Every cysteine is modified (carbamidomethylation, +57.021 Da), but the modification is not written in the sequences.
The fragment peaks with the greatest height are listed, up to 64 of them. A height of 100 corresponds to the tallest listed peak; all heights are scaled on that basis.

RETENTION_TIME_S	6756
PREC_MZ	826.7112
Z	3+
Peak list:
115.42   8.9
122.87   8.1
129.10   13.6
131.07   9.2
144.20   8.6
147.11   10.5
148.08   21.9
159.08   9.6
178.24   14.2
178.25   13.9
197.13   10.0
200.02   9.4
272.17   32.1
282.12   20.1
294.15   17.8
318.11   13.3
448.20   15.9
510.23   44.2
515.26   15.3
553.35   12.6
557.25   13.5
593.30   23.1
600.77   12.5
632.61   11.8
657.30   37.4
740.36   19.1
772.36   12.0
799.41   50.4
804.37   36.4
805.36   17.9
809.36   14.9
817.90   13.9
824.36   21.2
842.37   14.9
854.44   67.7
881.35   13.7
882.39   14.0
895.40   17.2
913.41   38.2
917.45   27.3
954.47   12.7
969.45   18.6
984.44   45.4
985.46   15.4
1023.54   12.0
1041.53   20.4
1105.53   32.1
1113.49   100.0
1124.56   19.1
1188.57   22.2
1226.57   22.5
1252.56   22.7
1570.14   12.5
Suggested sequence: SGHPTSSTSAAEIM(ox)STLFFSEM(ox)K (secure, 99%)
Chemical formula: C105H164N26O39S2
Precursor mass error: +1.1 ppm
Explained intensity: 55%
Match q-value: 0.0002
Protein match: transketolase (tkt-1, O17759)
Protein's organism: Caenorhabditis elegans
Stretches of unproven order: S1-H3, P4-S9, S15-T16, S20-E21
Interpreted peaks:
* 147.11 = y1+
* 294.15 = y2+
* 510.23 = y4+
* 657.30 = y5+
* 804.37 = y6+
* 917.45 = y7+
* 1105.53 = y9+
* 1252.56 = y10+
* 282.12 = b3+
* 842.37 = b9+
* 913.41 = b10+
* 984.44 = b11+
* 1113.49 = b12+
* 557.25 = b12++
* 1226.57 = b13+
* 129.10 = y1-H2O+
* 593.30 = y5-CH4SO+
* 1041.53 = y9-CH4SO+
* 1188.57 = y10-CH4SO+
* 824.36 = b9-H2O+
* 895.40 = b10-H2O+
* 448.20 = b10-H2O++
* 159.08 = int. SA

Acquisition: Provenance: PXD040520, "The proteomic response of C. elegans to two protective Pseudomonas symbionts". Sample origin: Caenorhabditis elegans. Conditions of this sample: material: whole body; genotype: wild type; treatment: Pseudomonas lurida MYb11; time: 12 h post L4 (young adult); medium: peptone-free medium plates. Enzyme used for proteolysis: trypsin. Instrument: Orbitrap Fusion Lumos (fragmentation by HCD).